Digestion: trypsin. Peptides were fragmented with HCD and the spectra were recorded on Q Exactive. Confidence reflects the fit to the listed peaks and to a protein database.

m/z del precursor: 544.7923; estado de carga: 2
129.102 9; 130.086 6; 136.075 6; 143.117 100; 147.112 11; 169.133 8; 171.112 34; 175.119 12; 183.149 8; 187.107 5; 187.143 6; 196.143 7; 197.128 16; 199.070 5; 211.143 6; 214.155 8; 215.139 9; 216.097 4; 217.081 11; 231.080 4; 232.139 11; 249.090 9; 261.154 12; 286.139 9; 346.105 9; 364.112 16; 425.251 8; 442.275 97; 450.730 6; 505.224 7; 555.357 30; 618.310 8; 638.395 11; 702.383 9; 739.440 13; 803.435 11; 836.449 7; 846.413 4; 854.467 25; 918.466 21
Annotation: y1 175.12 | y2 232.14 | y4 442.28 | y5 555.36 | y7 803.44 | y8 918.47 | b2 171.11 | b3 286.14 | y4-NH3 425.25 | y6-CH4SO 638.40 | y7-CH4SO 739.44 | y8-CH4SO 854.47 | y8-H2O(2+) 450.73 | a2 143.12 | int. IP-CO 183.15 | int. DT-H2O 199.07 | int. IP 211.14 | int. DT 217.08 | int. TM[Oxidation]-H2O 231.08 | int. TM[Oxidation] 249.09 | int. DTM[Oxidation]-H2O 346.11 | int. DTM[Oxidation] 364.11
Top candidate: AVDTM[Oxidation]IPIGR, probability 99%
Molecular formula: C46H81N13O15S
Calculated mass: 1087.5696 Da
Share of listed intensity explained: 76%
Bond coverage: 6 of 9
Observed mass: 1087.570 Da